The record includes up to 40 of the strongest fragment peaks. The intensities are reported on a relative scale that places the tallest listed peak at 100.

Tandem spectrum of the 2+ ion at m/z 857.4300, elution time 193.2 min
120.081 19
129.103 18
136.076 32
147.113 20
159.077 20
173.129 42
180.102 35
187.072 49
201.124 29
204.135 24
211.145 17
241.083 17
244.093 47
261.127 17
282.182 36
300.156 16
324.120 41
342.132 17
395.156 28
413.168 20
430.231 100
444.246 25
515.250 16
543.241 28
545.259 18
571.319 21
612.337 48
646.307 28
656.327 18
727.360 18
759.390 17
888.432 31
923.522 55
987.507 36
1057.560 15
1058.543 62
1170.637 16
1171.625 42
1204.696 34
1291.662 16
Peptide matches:
* DAGEGLLAVQ(+0.98)ITDPEGK	very strong
PTMs: deamidation on Q10
Chemical formula: C73H120N18O29
Monoisotopic mass: 1712.8469 Da
Matched intensity: 56%
Bond coverage: 12 of 16
Neutral mass: 1712.845 Da
Order not fixed by the main ion series: D1-A2, E4-L6, P14-E15
Labelled peaks:
147.113 → y1
204.135 → y2
430.231 → y4
545.259 → y5
646.307 → y6
759.390 → y7
888.432 → y8
987.507 → y9
1058.543 → y10
1171.625 → y11
187.072 → b2
244.093 → b3
543.241 → b6
656.327 → b7
727.360 → b8
129.103 → y1-H2O
159.077 → a2
515.250 → a6
300.156 → int(EGL)
324.120 → int(DPE-H2O)
342.132 → int(DPE)

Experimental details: Organism: Homo sapiens. Precursor fragmentation: HCD.